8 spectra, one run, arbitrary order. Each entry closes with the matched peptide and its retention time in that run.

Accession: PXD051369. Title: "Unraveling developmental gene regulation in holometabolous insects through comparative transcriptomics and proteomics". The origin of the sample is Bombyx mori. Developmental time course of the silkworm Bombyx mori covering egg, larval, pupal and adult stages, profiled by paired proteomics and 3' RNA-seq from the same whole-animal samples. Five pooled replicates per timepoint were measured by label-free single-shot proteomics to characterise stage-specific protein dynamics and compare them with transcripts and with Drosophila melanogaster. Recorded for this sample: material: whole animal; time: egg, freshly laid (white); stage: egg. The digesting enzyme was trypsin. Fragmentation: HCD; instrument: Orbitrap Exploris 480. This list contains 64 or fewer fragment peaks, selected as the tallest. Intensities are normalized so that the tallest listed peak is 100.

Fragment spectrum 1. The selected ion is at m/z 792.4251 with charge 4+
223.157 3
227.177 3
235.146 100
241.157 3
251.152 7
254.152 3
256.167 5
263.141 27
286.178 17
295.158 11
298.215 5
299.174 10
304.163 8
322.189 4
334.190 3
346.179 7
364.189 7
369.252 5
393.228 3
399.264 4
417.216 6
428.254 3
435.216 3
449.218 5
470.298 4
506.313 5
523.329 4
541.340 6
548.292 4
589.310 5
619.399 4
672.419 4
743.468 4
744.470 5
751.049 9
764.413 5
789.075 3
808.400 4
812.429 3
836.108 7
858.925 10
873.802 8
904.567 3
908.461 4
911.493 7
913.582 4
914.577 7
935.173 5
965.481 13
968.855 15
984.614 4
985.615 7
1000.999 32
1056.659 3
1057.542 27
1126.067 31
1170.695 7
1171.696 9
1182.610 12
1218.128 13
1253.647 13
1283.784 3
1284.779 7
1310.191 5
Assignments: 304.16 (y2); 589.31 (y4); 295.16 (y4++); 808.40 (y13++); 858.93 (y14++); 908.46 (y15++); 965.48 (y16++); 1001.00 (y17++); 1057.54 (y18++); 1126.07 (y19++); 751.05 (y19+++); 1182.61 (y20++); 1218.13 (y21++); 812.43 (y21+++); 1253.65 (y22++); 836.11 (y22+++); 1310.19 (y23++); 873.80 (y23+++); 911.49 (y24+++); 935.17 (y25+++); 968.86 (y26+++); 263.14 (b2); 364.19 (b3); 346.18 (b3-H2O); 417.22 (b4-H2O); 235.15 (a2); 223.16 (internal-LH-CO); 227.18 (internal-LL); 251.15 (internal-LH); 256.17 (internal-LAA); 286.18 (internal-TAL); 298.22 (internal-ALL); 299.17 (internal-LAN); 322.19 (internal-ALH); 369.25 (internal-ALLA); 393.23 (internal-AALH); 399.26 (internal-TALL)
Best match: YVTALLAALHLANVTSLQQQQQADREER
Posterior probability: 0.99
Alternatives: nothing close
Retention time: 112.1 min

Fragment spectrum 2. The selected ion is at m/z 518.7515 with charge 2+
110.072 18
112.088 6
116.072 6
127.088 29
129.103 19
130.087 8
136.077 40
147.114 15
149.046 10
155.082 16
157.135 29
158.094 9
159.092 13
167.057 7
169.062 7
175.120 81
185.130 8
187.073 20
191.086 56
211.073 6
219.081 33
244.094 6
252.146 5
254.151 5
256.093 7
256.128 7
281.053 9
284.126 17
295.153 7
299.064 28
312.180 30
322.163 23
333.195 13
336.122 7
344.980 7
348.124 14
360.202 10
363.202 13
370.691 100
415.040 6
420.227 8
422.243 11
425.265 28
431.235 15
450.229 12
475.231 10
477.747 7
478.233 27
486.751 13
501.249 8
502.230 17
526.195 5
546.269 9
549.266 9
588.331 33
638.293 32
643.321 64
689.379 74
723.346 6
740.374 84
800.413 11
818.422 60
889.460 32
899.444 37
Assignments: 175.12 (y1); 312.18 (y2); 425.27 (y3); 588.33 (y4); 689.38 (y5); 818.42 (y6); 889.46 (y7); 219.08 (b2); 348.12 (b3); 158.09 (y1-NH3); 295.15 (y2-NH3); 800.41 (y6-H2O); 155.08 (b2-CH4SO); 284.13 (b3-CH4SO); 191.09 (a2); 486.75 (p-CH4SO++); 110.07 (immonium H); 112.09 (immonium R-NH3); 136.08 (immonium Y)
Best match: M[Oxidation]AETYLHR
Posterior probability: 0.99
Alternatives: nothing close
Retention time: 32.0 min

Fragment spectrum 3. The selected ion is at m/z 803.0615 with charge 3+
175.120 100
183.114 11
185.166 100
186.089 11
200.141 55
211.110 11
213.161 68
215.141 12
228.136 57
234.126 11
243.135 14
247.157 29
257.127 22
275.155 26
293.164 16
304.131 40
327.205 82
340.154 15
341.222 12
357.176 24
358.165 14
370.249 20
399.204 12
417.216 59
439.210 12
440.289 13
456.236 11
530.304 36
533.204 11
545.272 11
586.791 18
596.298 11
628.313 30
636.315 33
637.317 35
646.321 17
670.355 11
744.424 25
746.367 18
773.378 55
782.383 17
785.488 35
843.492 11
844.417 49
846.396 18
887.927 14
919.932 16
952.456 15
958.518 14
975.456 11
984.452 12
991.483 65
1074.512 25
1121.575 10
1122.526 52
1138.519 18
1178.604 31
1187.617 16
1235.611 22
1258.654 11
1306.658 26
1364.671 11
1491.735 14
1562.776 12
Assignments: 175.12 (y1); 636.32 (y5); 773.38 (y6); 844.42 (y7); 991.48 (y8); 1122.53 (y9); 1235.61 (y10); 1306.66 (y11); 1491.74 (y13); 746.37 (y13++); 1562.78 (y14); 919.93 (y16++); 984.45 (y17++); 213.16 (b2); 327.21 (b3); 440.29 (b4); 887.93 (y16-CH4SO++); 952.46 (y17-CH4SO++); 185.17 (a2); 186.09 (internal-GQ); 200.14 (internal-LN-CO); 215.14 (internal-LE-CO); 228.14 (internal-LN); 243.14 (internal-LE); 257.13 (internal-AGQ); 341.22 (internal-LNL); 357.18 (internal-NLE)
Best match: VLNLEM[Oxidation]EAGQAIMFAHC[Carbamidomethyl]TSLR
Posterior probability: 0.99
Alternatives: nothing close
Retention time: 108.9 min

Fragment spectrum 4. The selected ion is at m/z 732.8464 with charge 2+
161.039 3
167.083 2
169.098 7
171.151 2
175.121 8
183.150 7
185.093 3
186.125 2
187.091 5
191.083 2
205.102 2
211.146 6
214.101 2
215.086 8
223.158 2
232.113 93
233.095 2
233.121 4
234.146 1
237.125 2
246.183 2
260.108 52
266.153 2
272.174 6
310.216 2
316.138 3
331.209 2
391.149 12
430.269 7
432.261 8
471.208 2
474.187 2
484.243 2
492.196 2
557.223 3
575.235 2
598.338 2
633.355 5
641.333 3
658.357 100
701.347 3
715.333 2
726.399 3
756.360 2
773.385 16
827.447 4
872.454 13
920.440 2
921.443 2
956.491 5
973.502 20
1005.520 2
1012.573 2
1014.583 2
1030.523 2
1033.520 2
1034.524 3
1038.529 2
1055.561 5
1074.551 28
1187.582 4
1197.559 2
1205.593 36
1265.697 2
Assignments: 175.12 (y1); 331.21 (y3); 432.26 (y4); 658.36 (y6); 773.39 (y7); 872.45 (y8); 973.50 (y9); 1074.55 (y10); 1205.59 (y11); 260.11 (b2); 391.15 (b3); 492.20 (b4); 641.33 (y6-NH3); 756.36 (y7-NH3); 1187.58 (y11-H2O); 474.19 (b4-H2O); 575.24 (b5-H2O); 232.11 (a2); 484.24 (internal-PETGV)
Best match: C[Carbamidomethyl]VMTTVDPETGVR
Posterior probability: 0.99
Alternatives: nothing close
Retention time: 62.3 min

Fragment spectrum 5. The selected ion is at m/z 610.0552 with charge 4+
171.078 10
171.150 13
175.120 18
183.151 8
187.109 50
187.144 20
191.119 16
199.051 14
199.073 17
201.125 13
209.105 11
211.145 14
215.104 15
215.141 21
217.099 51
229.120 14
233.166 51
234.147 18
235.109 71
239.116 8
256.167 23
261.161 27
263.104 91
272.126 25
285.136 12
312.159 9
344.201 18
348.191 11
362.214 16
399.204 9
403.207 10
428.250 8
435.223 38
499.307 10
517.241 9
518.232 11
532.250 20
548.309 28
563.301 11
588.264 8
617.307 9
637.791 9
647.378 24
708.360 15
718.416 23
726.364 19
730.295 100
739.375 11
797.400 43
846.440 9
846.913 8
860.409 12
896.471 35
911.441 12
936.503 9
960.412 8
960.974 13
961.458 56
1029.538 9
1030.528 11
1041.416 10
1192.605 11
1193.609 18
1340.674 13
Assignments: 234.15 (y2); 348.19 (y3); 435.22 (y4); 548.31 (y5); 647.38 (y6); 718.42 (y7); 1029.54 (y10); 1192.61 (y11); 263.10 (b2); 235.11 (a2); 256.17 (internal-VGV); 272.13 (internal-DVG)
Best match: FDVGVVENTHFYSSHAVISNSK
Posterior probability: 0.99
Alternatives: nothing close
Retention time: 84.2 min

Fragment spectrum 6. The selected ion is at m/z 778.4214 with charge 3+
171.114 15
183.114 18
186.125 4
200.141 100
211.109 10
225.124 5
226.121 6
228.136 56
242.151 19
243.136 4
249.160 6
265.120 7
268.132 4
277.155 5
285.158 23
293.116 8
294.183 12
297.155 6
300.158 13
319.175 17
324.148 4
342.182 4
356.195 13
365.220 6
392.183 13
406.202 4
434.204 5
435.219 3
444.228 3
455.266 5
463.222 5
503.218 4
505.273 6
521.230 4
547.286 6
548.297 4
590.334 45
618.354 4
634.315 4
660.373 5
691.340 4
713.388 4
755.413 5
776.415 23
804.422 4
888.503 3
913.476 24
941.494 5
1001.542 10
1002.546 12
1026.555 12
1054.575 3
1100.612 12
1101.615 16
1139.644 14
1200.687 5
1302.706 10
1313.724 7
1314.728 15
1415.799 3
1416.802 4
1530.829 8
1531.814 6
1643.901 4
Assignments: 294.18 (y2); 365.22 (y3); 183.11 (y3++); 590.33 (y5); 776.42 (y6); 913.48 (y7); 1026.56 (y8); 1139.64 (y9); 1302.71 (y10); 1415.80 (y11); 1530.83 (y12); 1643.90 (y13); 228.14 (b2); 285.16 (b3); 277.16 (y2-NH3); 505.27 (y8-NH3++); 211.11 (b2-NH3); 268.13 (b3-NH3); 200.14 (a2); 171.11 (internal-LG); 225.12 (internal-LE-H2O); 226.12 (internal-PQ); 243.14 (internal-LE); 265.12 (internal-EY-CO); 293.12 (internal-EY); 297.16 (internal-PQA); 300.16 (internal-GLE); 324.15 (internal-HW); 392.18 (internal-YLD); 406.20 (internal-LEY); 444.23 (internal-PQAF); 463.22 (internal-GLEY); 521.23 (internal-EYLD); 1416.80 (y11 isotope)
Best match: NLGLEYLDLYLIHWPQAFK
Posterior probability: 0.99
Alternatives: nothing close
Retention time: 114.4 min

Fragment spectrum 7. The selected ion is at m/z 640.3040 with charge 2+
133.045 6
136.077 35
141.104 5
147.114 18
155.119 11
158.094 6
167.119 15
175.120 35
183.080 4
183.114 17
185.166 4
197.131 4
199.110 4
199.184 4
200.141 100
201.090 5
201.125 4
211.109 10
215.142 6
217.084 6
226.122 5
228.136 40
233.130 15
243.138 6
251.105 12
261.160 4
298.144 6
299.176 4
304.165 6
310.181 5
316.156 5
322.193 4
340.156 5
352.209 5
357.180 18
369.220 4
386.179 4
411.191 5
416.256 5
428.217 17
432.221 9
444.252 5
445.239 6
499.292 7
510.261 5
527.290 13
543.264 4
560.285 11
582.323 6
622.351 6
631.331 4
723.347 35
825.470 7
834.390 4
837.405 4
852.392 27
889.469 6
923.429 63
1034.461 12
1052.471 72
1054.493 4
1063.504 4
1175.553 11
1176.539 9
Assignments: 175.12 (y1); 304.17 (y2); 432.22 (y3); 560.29 (y4); 723.35 (y5); 852.39 (y6); 923.43 (y7); 1052.47 (y8); 228.14 (b2); 357.18 (b3); 428.22 (b4); 158.09 (y1-NH3); 1034.46 (y8-H2O); 211.11 (b2-NH3); 340.16 (b3-NH3); 411.19 (b4-NH3); 200.14 (a2); 183.08 (internal-EA-H2O); 201.09 (internal-EA); 215.14 (internal-LE-CO); 243.14 (internal-LE); 136.08 (immonium Y)
Best match: NLEAEYQQER
Posterior probability: 0.99
Alternatives: nothing close
Retention time: 43.4 min

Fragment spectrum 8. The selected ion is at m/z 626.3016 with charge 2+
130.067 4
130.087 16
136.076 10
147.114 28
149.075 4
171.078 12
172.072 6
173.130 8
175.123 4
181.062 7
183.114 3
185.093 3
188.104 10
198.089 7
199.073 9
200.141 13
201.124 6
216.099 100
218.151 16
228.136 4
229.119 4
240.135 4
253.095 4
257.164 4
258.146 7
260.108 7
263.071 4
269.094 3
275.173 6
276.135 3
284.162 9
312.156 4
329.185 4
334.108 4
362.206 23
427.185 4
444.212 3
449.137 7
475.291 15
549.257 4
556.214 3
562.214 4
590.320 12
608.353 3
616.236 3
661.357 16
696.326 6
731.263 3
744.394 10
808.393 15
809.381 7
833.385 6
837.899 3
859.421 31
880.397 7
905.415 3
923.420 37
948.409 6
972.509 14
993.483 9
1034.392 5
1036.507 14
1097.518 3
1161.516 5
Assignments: 147.11 (y1); 275.17 (y2); 362.21 (y3); 475.29 (y4); 590.32 (y5); 661.36 (y6); 808.39 (y7); 923.42 (y8); 1036.51 (y9); 216.10 (b2); 329.19 (b3); 444.21 (b4); 130.09 (y1-NH3); 257.16 (y2-H2O); 258.15 (y2-NH3); 744.39 (y7-CH4SO); 859.42 (y8-CH4SO); 905.42 (y8-H2O); 972.51 (y9-CH4SO); 198.09 (b2-H2O); 199.07 (b2-NH3); 312.16 (b3-NH3); 427.19 (b4-NH3); 188.10 (a2); 173.13 (internal-LS-CO); 183.11 (internal-LS-H2O); 200.14 (internal-NI-CO); 201.12 (internal-LS); 228.14 (internal-NI); 229.12 (internal-ID); 263.07 (internal-DM[Oxidation]); 334.11 (internal-DM[Oxidation]A); 449.14 (internal-DM[Oxidation]AD)
Best match: TNIDM[Oxidation]ADLSQK
Posterior probability: 0.99
Alternatives: nothing close
Retention time: 43.7 min